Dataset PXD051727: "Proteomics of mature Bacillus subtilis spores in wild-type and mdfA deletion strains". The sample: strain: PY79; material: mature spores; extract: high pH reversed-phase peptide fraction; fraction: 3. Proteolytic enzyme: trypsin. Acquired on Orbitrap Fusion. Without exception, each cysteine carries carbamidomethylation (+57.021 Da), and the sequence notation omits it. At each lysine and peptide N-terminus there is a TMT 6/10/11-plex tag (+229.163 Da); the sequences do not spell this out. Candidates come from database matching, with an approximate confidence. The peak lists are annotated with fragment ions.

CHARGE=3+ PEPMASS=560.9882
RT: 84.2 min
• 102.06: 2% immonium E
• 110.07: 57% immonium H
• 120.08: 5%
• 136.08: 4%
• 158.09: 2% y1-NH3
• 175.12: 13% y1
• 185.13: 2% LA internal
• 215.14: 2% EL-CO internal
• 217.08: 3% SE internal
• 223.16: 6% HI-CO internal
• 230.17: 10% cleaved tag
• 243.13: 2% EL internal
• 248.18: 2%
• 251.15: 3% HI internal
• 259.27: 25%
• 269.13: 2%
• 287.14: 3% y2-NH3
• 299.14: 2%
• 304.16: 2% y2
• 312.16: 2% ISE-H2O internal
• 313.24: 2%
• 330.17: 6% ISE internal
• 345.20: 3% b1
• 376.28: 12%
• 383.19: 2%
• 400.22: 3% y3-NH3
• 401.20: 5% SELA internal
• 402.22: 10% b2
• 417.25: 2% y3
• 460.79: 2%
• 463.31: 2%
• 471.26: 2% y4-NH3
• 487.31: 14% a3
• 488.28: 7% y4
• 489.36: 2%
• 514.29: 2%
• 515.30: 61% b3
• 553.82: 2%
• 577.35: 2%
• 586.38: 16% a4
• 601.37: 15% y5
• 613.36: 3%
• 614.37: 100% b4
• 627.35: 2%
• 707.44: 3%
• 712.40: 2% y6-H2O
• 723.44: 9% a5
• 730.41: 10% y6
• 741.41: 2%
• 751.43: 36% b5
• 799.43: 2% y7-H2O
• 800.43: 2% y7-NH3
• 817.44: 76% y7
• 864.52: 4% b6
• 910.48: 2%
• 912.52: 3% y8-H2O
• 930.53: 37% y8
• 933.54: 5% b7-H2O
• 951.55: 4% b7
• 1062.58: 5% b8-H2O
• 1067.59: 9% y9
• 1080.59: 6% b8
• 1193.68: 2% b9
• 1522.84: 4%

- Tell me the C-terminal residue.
  Arginine (R)

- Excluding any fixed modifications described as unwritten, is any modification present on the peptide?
  No, there is none to report.

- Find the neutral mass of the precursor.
  The expression (m/z − 1.00728) × 3 evaluates to 1679.943 Da.

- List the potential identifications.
  DGLVHISELALER
Assignment confidence: high

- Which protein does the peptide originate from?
  Polyribonucleotide nucleotidyltransferase (pnp, P50849), residues 647 to 659.

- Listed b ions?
  b1, b2, b3, b4, b5, b6, b7, b8 and b9.

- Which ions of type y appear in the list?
  y1, y2, y3, y4, y5, y6, y7, y8 and y9.